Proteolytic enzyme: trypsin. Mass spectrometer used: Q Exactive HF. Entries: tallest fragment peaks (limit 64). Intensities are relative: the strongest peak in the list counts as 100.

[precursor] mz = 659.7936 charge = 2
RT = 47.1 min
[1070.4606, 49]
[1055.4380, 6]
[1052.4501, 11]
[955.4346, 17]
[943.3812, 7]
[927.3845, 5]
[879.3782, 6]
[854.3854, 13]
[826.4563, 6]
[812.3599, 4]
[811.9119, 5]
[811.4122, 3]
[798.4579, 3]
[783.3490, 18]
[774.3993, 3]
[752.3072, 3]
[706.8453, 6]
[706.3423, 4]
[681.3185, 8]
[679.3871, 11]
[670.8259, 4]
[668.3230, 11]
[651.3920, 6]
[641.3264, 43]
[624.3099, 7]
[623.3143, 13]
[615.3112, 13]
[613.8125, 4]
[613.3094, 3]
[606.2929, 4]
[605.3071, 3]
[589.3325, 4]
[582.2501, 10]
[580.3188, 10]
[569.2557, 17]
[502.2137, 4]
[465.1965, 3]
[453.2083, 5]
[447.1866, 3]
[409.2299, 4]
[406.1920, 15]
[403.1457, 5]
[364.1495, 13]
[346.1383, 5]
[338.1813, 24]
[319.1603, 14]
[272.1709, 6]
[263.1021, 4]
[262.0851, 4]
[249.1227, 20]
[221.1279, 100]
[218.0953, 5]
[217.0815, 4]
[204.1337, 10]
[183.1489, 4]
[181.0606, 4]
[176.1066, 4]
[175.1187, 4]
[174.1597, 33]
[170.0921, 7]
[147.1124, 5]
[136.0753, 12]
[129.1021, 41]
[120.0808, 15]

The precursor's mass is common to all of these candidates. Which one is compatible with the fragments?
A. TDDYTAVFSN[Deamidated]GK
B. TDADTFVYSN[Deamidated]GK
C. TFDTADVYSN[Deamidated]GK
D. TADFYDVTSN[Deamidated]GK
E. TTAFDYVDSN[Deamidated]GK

C fits best. Matches (b and y ions) = 5 for A, 8 for B, 13 for C, 5 for D and 5 for E.

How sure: 0.99
Fragment assignments: 120.0808 immonium F | 129.1021 y1-18 | 136.0753 immonium Y | 147.1124 y1 | 204.1337 y2 | 217.0815 int(DT) | 221.1279 a2 | 249.1227 b2 | 263.1021 int(FD) | 319.1603 y3 | 346.1383 b3-18 | 364.1495 b3 | 403.1457 int(DTAD) | 406.1920 y4 | 447.1866 b4-18 | 465.1965 b4 | 569.2557 y5 | 668.3230 y6 | 783.3490 y7 | 854.3854 y8 | 955.4346 y9 | 1052.4501 y10-18 | 1070.4606 y10